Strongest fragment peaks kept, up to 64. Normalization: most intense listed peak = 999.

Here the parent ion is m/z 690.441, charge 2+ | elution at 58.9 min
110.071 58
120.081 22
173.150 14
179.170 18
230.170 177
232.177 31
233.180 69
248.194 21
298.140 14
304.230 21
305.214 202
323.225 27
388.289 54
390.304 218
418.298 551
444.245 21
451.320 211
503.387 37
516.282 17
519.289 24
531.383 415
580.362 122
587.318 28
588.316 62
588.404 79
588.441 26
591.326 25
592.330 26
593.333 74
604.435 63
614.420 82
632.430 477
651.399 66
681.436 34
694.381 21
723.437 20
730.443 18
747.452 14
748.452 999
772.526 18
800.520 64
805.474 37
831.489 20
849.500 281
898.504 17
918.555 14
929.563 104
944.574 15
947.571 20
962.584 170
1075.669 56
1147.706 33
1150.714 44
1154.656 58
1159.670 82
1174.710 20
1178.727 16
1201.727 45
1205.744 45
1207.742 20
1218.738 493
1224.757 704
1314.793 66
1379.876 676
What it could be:
  [+304.2071]-LLTPAEK[+304.2071]: 99%
Mods: a TMTpro tag on the N-terminus and a TMTpro tag on K7
Calculated monoisotopic mass: 1378.8681 Da
Share of listed intensity explained: 64%
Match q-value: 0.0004
Protein: BRO1 domain-containing protein BROX (Brox, Q4V8K5)
Neutral mass: 1378.867 Da
Stretches of unproven order: none
Interpreted peaks: 451.320 -> y1, 580.362 -> y2, 651.399 -> y3, 748.452 -> y4, 849.500 -> y5, 962.584 -> y6, 418.298 -> b1, 531.383 -> b2, 632.430 -> b3, 800.520 -> b5, 929.563 -> b6, 730.443 -> y4-H2O, 831.489 -> y5-H2O, 944.574 -> y6-H2O, 614.420 -> b3-H2O, 390.304 -> a1, 503.387 -> a2, 604.435 -> a3, 772.526 -> a5, 681.436 -> p-H2O 2+, 1379.876 -> p, 298.140 -> internal-PAE, 305.214 -> cleaved tag

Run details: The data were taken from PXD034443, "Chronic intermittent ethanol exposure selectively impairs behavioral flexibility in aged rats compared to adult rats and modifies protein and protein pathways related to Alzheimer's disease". The origin of the sample is Rattus norvegicus. Protein digestion was performed with trypsin. The spectra were recorded on Q Exactive HF.